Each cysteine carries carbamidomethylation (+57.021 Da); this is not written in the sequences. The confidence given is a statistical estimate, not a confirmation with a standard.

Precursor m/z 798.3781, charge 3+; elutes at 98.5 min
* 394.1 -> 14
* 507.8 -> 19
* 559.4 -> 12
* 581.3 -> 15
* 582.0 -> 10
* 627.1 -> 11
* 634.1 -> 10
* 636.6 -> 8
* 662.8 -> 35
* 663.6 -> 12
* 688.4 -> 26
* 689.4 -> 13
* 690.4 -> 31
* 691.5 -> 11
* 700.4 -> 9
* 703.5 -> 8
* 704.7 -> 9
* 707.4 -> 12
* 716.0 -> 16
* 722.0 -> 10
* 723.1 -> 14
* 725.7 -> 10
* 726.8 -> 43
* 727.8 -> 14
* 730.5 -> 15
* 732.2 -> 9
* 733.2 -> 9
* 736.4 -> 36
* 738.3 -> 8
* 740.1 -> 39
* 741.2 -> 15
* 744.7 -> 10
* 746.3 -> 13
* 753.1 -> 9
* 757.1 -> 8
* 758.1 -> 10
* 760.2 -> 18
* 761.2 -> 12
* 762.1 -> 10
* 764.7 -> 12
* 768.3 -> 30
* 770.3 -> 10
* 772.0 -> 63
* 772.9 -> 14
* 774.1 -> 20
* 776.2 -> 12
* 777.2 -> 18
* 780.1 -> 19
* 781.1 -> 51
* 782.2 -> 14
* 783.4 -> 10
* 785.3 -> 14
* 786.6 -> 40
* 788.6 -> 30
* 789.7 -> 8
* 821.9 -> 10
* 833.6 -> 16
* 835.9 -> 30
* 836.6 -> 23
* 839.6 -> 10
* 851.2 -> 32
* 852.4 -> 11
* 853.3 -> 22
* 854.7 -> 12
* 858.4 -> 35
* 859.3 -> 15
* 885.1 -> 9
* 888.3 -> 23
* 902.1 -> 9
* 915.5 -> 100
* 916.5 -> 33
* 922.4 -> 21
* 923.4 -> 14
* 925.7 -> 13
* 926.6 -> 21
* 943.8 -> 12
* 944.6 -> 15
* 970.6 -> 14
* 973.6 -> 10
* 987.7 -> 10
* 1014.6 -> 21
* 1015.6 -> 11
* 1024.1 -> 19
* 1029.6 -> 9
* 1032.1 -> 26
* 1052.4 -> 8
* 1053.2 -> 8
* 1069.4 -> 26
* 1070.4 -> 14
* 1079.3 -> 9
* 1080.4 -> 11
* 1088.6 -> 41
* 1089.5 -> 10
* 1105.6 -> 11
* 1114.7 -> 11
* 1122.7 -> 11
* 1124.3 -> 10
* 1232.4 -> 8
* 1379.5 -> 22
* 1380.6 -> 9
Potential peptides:
#1 YDDLSEQAFYM[Oxidation]VGGIEEVIAK | 99%
Calculated monoisotopic mass: 2392.1144 Da; Precursor error: -0.8 ppm; Explained intensity: 47%; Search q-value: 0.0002; Measured neutral mass: 2392.112 Da; Residues whose order the peaks leave open: Y1-D3, L4-E6, G14-I15, E17-V18, A20-K21
Fragment ions: y9 = 915.5 | y14(2+) = 772.0 | b19(2+) = 1088.6 | b12(2+) = 740.1 | y13(2+) = 736.4 | y12(2+) = 662.8 | y8 = 858.4 | y9+i = 916.5 | b7 = 851.2 | b11(2+) = 690.4 | y15(2+) = 835.9 | b13(2+) = 768.3 | b18(2+) = 1032.1 | y6 = 688.4 | b9 = 1069.4 | b15(2+) = 853.3 | b11 = 1379.5 | y10 = 1014.6 | b8 = 922.4 | y10(2+) = 507.8 | y8+i = 859.3 | y11(2+) = 581.3 | b8+i = 923.4 | b9+i = 1070.4 | b3 = 394.1 | y6+i = 689.4 | y5 = 559.4 | b7+i = 852.4 | y10+i = 1015.6 | b11+i = 1380.6 | b10 = 1232.4 | b9-NH3 = 1052.4

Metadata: The proteins had been digested by trypsin. Frag. method: CID. MS2 resolution: low (0.5 m/z tolerance).